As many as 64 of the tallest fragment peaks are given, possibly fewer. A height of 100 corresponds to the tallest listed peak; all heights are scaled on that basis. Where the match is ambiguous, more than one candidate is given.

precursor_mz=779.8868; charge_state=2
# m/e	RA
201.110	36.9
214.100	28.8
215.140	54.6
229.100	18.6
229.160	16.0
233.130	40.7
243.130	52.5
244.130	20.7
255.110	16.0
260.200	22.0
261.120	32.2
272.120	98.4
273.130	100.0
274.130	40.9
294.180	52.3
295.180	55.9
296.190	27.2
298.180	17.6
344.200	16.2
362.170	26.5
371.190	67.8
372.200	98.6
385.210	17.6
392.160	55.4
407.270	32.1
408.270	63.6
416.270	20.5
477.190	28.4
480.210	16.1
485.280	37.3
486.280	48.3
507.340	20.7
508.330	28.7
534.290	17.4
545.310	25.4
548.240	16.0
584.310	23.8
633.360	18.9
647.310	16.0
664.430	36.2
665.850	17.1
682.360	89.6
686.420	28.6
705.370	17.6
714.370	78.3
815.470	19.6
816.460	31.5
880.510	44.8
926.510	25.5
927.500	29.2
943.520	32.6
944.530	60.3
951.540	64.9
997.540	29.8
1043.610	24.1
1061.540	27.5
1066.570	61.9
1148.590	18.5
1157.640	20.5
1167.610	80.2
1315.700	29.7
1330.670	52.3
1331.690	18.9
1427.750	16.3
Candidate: MPYTDAVVHEIQR
Assignment confidence: 99%
Mods: none | Theoretical neutral mass: 1557.7610 Da | Precursor mass error: -1.2 ppm | Intensity explained: 30% | Bonds covered: 8 of 12 | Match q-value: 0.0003 | Protein match: Cytochrome P450 2C11 (Cyp2c11, P08683) | Location: 345-357 | Measured neutral mass: 1557.759 Da | Specificity: one end was not made by the enzyme | Order not shown by the fragments: E10-R13
Ions assigned:
m/z 229.100: b2
m/z 362.170: int(PYT)
m/z 385.210: int(DAVV)
m/z 392.160: b3
m/z 545.310: y4
m/z 548.240: int(PYTDA)
m/z 584.310: y10(2+)
m/z 647.310: int(PYTDAV)
m/z 665.850: y11(2+)
m/z 682.360: y5
m/z 705.370: y12-18(2+)
m/z 714.370: y12(2+)
m/z 880.510: y7
m/z 951.540: y8
m/z 1066.570: y9
m/z 1167.610: y10
m/z 1330.670: y11
m/z 1427.750: y12

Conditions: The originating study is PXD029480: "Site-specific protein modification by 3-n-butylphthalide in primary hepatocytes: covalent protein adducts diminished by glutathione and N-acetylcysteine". Material from Rattus norvegicus was analysed. Proteolysis: trypsin. Source instrument: Q Exactive HF-X.